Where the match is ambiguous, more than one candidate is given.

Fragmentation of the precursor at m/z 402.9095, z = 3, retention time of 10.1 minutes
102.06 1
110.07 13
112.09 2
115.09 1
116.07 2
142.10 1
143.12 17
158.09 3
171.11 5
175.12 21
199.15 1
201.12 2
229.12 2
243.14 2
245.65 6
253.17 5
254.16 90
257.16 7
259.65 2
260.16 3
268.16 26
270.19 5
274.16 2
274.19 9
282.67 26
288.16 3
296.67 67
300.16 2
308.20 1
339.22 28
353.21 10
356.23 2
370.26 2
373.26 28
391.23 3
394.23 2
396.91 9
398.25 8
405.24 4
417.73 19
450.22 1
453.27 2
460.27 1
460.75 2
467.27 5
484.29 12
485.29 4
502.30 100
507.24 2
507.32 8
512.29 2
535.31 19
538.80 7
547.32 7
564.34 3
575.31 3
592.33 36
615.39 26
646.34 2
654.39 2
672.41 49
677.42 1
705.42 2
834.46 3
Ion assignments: 175.12 = y1 | 274.19 = y2 | 373.26 = y3 | 502.30 = y4 | 615.39 = y5 | 308.20 = y5++ | 672.41 = y6 | 405.24 = y7++ | 547.32 = y9++ | 270.19 = b2 | 398.25 = b3 | 535.31 = b4 | 268.16 = b4++ | 592.33 = b5 | 296.67 = b5++ | 705.42 = b6 | 353.21 = b6++ | 834.46 = b7 | 417.73 = b7++ | 467.27 = b8++ | 158.09 = y1-NH3 | 257.16 = y2-NH3 | 356.23 = y3-NH3 | 484.29 = y4-H2O | 654.39 = y6-H2O | 460.27 = y8-H2O++ | 460.75 = y8-NH3++ | 538.80 = y9-NH3++ | 253.17 = b2-NH3 | 259.65 = b4-NH3++ | 575.31 = b5-NH3 | 288.16 = b5-NH3++ | 370.26 = a3 | 507.32 = a4 | 564.34 = a5 | 677.42 = a6 | 396.91 = p-H2O+++ | 143.12 = int(GI-CO) | 171.11 = int(GI) | 199.15 = int(VV) | 201.12 = int(EV-CO) | 229.12 = int(EV) | 243.14 = int(IE) | 300.16 = int(GIE) | 102.06 = immonium E | 110.07 = immonium H | 112.09 = immonium R-NH3
Candidate: LRQHGIEVVR
Conf.: almost certain
Bond coverage: 9 of 9
Order taken from the database: none

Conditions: The study's record names Nitratidesulfovibrio vulgaris str. Hildenborough and Methanococcus maripaludis S2. Recorded for this sample: material: whole cells; medium: CCMA medium, anaerobic, 37 °C; time: stationary phase. Protein cleavage by trypsin. MS/MS on Orbitrap Exploris 480, fragmentation by HCD.